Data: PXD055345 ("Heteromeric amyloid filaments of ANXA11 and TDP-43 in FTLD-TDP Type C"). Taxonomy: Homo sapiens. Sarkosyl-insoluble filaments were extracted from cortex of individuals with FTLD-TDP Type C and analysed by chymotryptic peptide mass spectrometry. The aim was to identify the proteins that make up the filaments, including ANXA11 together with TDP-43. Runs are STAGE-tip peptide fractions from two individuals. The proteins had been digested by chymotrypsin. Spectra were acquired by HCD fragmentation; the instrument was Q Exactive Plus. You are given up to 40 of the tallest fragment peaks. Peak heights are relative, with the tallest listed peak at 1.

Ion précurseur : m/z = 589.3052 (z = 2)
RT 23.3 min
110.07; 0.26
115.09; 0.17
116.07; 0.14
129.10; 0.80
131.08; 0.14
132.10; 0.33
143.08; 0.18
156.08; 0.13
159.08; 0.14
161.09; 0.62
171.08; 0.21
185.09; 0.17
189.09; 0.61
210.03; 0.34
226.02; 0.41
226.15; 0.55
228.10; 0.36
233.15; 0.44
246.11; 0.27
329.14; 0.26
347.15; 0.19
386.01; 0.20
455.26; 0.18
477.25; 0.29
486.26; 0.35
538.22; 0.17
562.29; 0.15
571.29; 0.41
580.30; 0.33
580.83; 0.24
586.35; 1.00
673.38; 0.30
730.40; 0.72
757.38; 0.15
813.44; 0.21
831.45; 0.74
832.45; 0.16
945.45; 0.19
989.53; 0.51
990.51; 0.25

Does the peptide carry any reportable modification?
Modifications to report: none.

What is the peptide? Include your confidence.
TSGTTGSPKGATL
Estimated probability: 99%
Could also be: none close

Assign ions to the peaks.
internal GT-CO 131.08, y1 132.10, internal GT 159.08, a2 161.09, b2-H2O 171.08, internal SP 185.09, b2 189.09, internal PK 226.15, b3-H2O 228.10, y2 233.15, b3 246.11, b4-H2O 329.14, b4 347.15, internal PKGAT 455.26, y11-H2O²⁺ 486.26, prec-H2O²⁺ 580.30, y6 586.35, y7 673.38, y8 730.40, y9-H2O 813.44, y9 831.45, b11 945.45, y11 989.53

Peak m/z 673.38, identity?
The peak at m/z 673.38 belongs to y7, i.e. the last 7 residues (SPKGATL), charge 1+.

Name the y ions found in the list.
y1, y2, y6, y7, y8, y9 and y11.

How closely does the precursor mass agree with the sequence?
The m/z calculates to 589.3066, so the error is -2.4 ppm.